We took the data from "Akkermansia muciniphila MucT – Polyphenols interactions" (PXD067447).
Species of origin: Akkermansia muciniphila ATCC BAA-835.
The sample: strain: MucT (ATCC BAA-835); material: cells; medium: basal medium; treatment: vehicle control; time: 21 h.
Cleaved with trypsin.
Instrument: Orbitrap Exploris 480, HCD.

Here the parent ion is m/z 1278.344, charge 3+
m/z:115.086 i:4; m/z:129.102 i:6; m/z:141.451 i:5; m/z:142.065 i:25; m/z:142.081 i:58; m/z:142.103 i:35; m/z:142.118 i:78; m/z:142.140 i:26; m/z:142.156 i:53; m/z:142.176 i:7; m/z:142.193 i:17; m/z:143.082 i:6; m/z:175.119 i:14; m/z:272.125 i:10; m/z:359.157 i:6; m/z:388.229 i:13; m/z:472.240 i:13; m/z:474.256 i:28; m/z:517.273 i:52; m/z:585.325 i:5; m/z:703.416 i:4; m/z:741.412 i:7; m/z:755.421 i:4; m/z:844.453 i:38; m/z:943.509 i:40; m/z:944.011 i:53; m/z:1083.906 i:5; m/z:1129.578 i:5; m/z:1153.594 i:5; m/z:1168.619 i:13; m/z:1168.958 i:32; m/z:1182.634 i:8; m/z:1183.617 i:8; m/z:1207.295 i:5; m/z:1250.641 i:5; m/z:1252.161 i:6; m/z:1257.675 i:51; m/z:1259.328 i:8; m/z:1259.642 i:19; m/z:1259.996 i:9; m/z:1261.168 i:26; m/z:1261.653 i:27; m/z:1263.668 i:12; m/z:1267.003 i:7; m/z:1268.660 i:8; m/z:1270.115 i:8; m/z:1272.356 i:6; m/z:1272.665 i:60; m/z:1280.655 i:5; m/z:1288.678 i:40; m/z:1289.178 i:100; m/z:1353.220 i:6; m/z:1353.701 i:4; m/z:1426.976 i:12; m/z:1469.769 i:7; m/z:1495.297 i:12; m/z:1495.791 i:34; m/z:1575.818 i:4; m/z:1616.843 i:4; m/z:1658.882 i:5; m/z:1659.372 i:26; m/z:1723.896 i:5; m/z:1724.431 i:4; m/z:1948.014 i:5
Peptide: ITDAAIVAAATLSDRYISDRFLPDKAVDLVDEAAAR [90%]
Theoretical neutral mass: 3832.0007 Da; Explained intensity: 52%; Taxon: Akkermansia muciniphila; Observed mass: 3832.010 Da
Identified fragments:
m/z:115.086 i:4 assignment:?; m/z:129.102 i:6 assignment:?; m/z:141.451 i:5 assignment:?; m/z:142.065 i:25 assignment:?; m/z:142.081 i:58 assignment:?; m/z:142.103 i:35 assignment:?; m/z:142.118 i:78 assignment:?; m/z:142.140 i:26 assignment:?; m/z:142.156 i:53 assignment:?; m/z:142.176 i:7 assignment:?; m/z:142.193 i:17 assignment:?; m/z:143.082 i:6 assignment:?; m/z:175.119 i:14 assignment:y(1); m/z:272.125 i:10 assignment:int. EAA; m/z:359.157 i:6 assignment:int. TDAA; m/z:388.229 i:13 assignment:y(4); m/z:472.240 i:13 assignment:b(5); m/z:474.256 i:28 assignment:?; m/z:517.273 i:52 assignment:y(5); m/z:585.325 i:5 assignment:b(6); m/z:703.416 i:4 assignment:?; m/z:741.412 i:7 assignment:?; m/z:755.421 i:4 assignment:b(8); m/z:844.453 i:38 assignment:y(8); m/z:943.509 i:40 assignment:y(17)++; m/z:944.011 i:53 assignment:y(17)++ isotope; m/z:1083.906 i:5 assignment:?; m/z:1129.578 i:5 assignment:y(11); m/z:1153.594 i:5 assignment:?; m/z:1168.619 i:13 assignment:y(33)+++; m/z:1168.958 i:32 assignment:y(33)+++ isotope; m/z:1182.634 i:8 assignment:b(22)++; m/z:1183.617 i:8 assignment:?; m/z:1207.295 i:5 assignment:?; m/z:1250.641 i:5 assignment:?; m/z:1252.161 i:6 assignment:y(22)-NH3++; m/z:1257.675 i:51 assignment:y(12); m/z:1259.328 i:8 assignment:?; m/z:1259.642 i:19 assignment:?; m/z:1259.996 i:9 assignment:?; m/z:1261.168 i:26 assignment:?; m/z:1261.653 i:27 assignment:?; m/z:1263.668 i:12 assignment:?; m/z:1267.003 i:7 assignment:?; m/z:1268.660 i:8 assignment:?; m/z:1270.115 i:8 assignment:?; m/z:1272.356 i:6 assignment:p-H2O+++; m/z:1272.665 i:60 assignment:p-NH3+++; m/z:1280.655 i:5 assignment:?; m/z:1288.678 i:40 assignment:b(24)++; m/z:1289.178 i:100 assignment:b(24)++ isotope; m/z:1353.220 i:6 assignment:?; m/z:1353.701 i:4 assignment:?; m/z:1426.976 i:12 assignment:?; m/z:1469.769 i:7 assignment:b(15); m/z:1495.297 i:12 assignment:b(28)++; m/z:1495.791 i:34 assignment:y(27)-NH3++; m/z:1575.818 i:4 assignment:?; m/z:1616.843 i:4 assignment:?; m/z:1658.882 i:5 assignment:b(31)++; m/z:1659.372 i:26 assignment:?; m/z:1723.896 i:5 assignment:?; m/z:1724.431 i:4 assignment:?; m/z:1948.014 i:5 assignment:b(19)